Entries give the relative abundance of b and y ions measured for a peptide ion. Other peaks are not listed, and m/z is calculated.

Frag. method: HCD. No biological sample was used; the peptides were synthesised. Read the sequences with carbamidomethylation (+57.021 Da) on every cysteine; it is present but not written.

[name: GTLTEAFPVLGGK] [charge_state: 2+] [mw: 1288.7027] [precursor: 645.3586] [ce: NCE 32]
m/z (Th)	int	ion
147.113	3	y1
159.076	9	b2
204.134	4	y2
261.156	32	y3
272.160	3	b3
373.208	12	b4
374.240	33	y4
473.308	2	y5
502.251	4	b5
509.782	1	y10^2
570.361	100	y6
573.288	2	b6
717.429	61	y7
788.466	77	y8
917.509	61	y9
1018.557	67	y10
1131.641	5	y11

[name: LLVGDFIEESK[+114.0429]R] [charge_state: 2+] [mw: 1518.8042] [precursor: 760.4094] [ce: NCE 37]
m/z (Th)	int	ion
175.119	18	y1
227.175	79	b2
326.244	2	b3
383.265	2	b4
417.257	5	y2
498.292	1	b5
504.289	30	y3
633.331	34	y4
762.374	81	y5
875.458	54	y6
1022.527	54	y7
1137.553	21	y8
1194.575	100	y9
1293.643	59	y10
1406.727	3	y11

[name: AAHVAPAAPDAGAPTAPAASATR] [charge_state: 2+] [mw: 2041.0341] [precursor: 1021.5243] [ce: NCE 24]
m/z (Th)	int	ion
280.140	15	b3
379.209	38	b4
450.246	100	b5
689.373	38	b8
796.905	8	y18^2
832.424	8	y19^2
942.500	15	y10
950.487	23	y21^2
1100.548	8	b13
1141.596	15	y13
1353.676	46	y15
1424.713	8	y16
1592.803	92	y18
1663.840	31	y19

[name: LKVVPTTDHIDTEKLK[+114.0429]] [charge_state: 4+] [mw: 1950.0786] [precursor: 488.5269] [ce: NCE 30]
m/z (Th)	int	ion
187.624	2	y2^2
220.665	1	b4^2
242.186	88	b2
251.671	1	y3^2
261.156	36	y1
269.192	6	b5^2
319.715	2	b6^2
341.255	47	b3
366.716	2	y5^2
374.240	17	y2
440.323	51	b4
480.772	1	y7^2
483.924	2	b13^3
496.282	5	b9^2
502.335	13	y3
504.595	95	y12^3
537.376	4	b5
537.618	3	y13^3
549.301	14	y8^2
564.317	2	b15^3
606.815	6	y9^2
610.338	7	b11^2
631.377	4	y4
657.338	28	y10^2
660.862	3	b12^2
707.862	38	y11^2
725.383	5	b13^2
732.425	9	y5
756.389	100	y12^2
789.430	6	b14^2
805.923	6	y13^2
847.452	20	y6
854.498	3	b8
960.536	6	y7
991.557	2	b9
1097.595	2	y8

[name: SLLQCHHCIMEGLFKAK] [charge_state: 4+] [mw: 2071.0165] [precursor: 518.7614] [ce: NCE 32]
m/z (Th)	int	ion
147.113	42	y1
201.123	80	b2
218.150	22	y2
247.160	4	y4^2
314.207	7	b3
332.213	9	y6^2
346.245	15	y3
462.255	10	y8^2
493.313	42	y4
518.797	51	y9^2
544.260	13	y13^3
575.268	17	b9^2
586.946	17	y14^3
606.397	5	y5
618.965	10	b15^3
624.641	100	y15^3
640.788	8	b10^2
662.335	10	y16^3
663.419	37	y6
667.341	14	y11^2
733.820	29	b12^2
735.871	10	y12^2
792.461	33	y7
815.886	26	y13^2
863.897	4	b14^2
923.502	36	y8
936.458	5	y15^2
1036.586	6	y9
1196.617	4	y10

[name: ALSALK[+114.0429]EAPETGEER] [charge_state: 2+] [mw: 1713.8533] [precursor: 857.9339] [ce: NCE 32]
m/z (Th)	int	ion
175.119	7	y1
185.128	10	b2
272.160	14	b3
304.162	10	y2
343.198	18	b4
456.282	9	b5
490.226	8	y4
591.273	14	y5
630.297	11	y10^2
686.839	7	y11^2
698.420	9	b6
720.316	5	y6
722.357	3	y12^2
765.873	3	y13^2
817.369	100	y7
827.462	5	b7
888.406	71	y8
898.499	6	b8
1017.448	82	y9
1259.586	47	y10
1372.670	14	y11
1443.707	3	y12
1530.739	4	y13

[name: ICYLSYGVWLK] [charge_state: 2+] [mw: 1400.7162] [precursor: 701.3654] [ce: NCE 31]
m/z (Th)	int	ion
147.113	16	y1
260.197	14	y2
274.122	94	b2
437.185	37	b3
446.276	50	y3
545.345	7	y4
550.269	2	b4
602.366	27	y5
644.823	5	y10^2
765.429	30	y6
852.461	82	y7
956.455	1	b8
965.545	66	y8
1128.609	100	y9
1142.534	1	b9
1288.639	22	y10

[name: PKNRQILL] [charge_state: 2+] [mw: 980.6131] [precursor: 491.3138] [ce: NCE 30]
m/z (Th)	int	ion
132.102	8	y1
226.155	8	b2
245.186	12	y2
312.682	7	b5^2
340.198	1	b3
369.224	49	b6^2
425.767	100	b7^2
442.787	14	y7^2
496.299	1	b4
624.358	5	b5
642.430	2	y5
737.442	18	b6
756.473	28	y6
850.526	5	b7
884.568	9	y7

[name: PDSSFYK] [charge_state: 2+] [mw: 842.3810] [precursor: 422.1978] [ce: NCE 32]
m/z (Th)	int	ion
147.113	38	y1
213.087	22	b2
300.119	14	b3
310.176	44	y2
387.151	8	b4
457.245	12	y3
534.219	5	b5
544.277	11	y4
631.309	44	y5
746.336	100	y6

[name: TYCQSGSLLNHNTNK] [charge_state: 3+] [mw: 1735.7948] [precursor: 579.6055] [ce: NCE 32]
m/z (Th)	int	ion
147.113	38	y1
261.156	25	y2
265.118	75	b2
307.156	12	y5^2
362.203	17	y3
425.149	12	b3
476.246	46	y4
477.262	16	y8^2
520.778	14	y9^2
549.289	19	y10^2
592.805	73	y11^2
613.305	47	y5
656.834	30	y12^2
727.348	75	y6
736.849	100	y13^2
840.432	44	y7
953.516	15	y8
1097.570	20	y10
1184.602	69	y11